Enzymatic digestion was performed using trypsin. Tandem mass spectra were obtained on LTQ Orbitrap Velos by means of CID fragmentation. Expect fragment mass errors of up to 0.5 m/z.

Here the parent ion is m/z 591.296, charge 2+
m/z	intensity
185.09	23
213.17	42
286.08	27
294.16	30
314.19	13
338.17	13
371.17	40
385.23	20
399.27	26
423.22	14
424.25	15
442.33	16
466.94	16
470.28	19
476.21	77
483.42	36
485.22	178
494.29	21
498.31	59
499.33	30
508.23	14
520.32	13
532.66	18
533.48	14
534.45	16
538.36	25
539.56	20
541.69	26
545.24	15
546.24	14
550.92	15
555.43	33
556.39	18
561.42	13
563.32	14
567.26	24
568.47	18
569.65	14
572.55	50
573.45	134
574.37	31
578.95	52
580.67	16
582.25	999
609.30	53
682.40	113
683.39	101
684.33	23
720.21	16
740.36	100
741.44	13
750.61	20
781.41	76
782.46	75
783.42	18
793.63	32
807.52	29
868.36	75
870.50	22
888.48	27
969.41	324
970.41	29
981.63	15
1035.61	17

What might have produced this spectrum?
1) VLTQMDAEFK, 99%

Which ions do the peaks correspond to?
294.16 y2+ | 494.29 y4+ | 609.30 y5+ | 740.36 y6+ | 868.36 y7+ | 969.41 y8+ | 485.22 y8++ | 213.17 b2+ | 573.45 b5+ | 888.48 b8+ | 555.43 b5-H2O+ | 870.50 b8-H2O+ | 185.09 a2+ | 582.25 p-H2O++ | 574.37 b5+ iso1 | 970.41 y8+ iso1

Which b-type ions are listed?
b2, b5 and b8.